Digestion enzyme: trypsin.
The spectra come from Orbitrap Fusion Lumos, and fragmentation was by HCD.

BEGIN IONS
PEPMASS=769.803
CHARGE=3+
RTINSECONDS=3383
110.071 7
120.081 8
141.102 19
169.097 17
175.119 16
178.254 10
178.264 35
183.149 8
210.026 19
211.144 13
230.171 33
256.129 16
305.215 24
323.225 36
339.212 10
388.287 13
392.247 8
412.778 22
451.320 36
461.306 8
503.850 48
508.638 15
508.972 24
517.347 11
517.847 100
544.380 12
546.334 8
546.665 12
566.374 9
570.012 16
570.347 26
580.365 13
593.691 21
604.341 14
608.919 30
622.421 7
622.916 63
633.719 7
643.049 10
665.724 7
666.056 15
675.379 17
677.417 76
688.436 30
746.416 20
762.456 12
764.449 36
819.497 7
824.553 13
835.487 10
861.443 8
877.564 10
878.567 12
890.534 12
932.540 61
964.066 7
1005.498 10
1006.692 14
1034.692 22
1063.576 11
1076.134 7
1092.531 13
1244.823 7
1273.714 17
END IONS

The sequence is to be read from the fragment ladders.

The precursor ion at m/z 769.803 carries charge 3+, so its neutral mass is 2306.387 Da.

y ions read from the C-terminal end; the starting point is water plus a proton (19.018):
y1 451.320: +432.302 = K(+304.21)
y2 580.365: +129.045 = tentatively E
y3 677.417: +97.052 = P
y4 764.449: +87.032 = S
y5 835.487: +71.038 = A
y6 932.540: +97.053 = P
y7 1063.576: +131.036 = M
y9 1273.714: +210.138 = tentatively L/I + P, order unknown
From the final y ion to the whole peptide (MH+): 1033.68 = a gap, not read here

The b series is read from the N-terminus and starts from a proton (1.007):
b1 392.247: +391.240 = S with the terminal +304.21
b2 824.553: +432.306 = K(+304.21)
b4 1034.692: +210.139 = tentatively L/I + P, order unknown
b6 1244.823: +210.131 = tentatively L/I + P, order unknown

From these steps alone: [+304.2071]-SK[+304.2071]{210.139}{210.131}MPASP{129.045}K[+304.2071].

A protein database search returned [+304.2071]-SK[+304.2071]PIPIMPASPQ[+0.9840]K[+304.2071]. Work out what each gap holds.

Gap 210.139 -> PI (210.137)
Gap 210.131 -> PI (210.137)
Gap 129.045 -> Q[+0.9840] (129.043)
Calculated mass 2306.385 Da; observed 2306.387 Da.

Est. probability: 0.99
Fragment ions: internal PA-CO = 141.102, internal PA = 169.097, internal PI-CO = 183.149, internal PI = 211.144, internal PAS = 256.129, intact tag = 305.215, y(3)²⁺ = 339.212, b(1) = 392.247, b(2)²⁺ = 412.778, y(1) = 451.320, b(3)²⁺ = 461.306, b(4)²⁺ = 517.847, b(5)²⁺ = 566.374, y(2) = 580.365, b(6)²⁺ = 622.916, y(3) = 677.417, b(7)²⁺ = 688.436, y(4) = 764.449, b(2) = 824.553, y(5) = 835.487, y(6) = 932.540, a(4) = 1006.692, b(4) = 1034.692, y(7) = 1063.576, b(6) = 1244.823, y(9) = 1273.714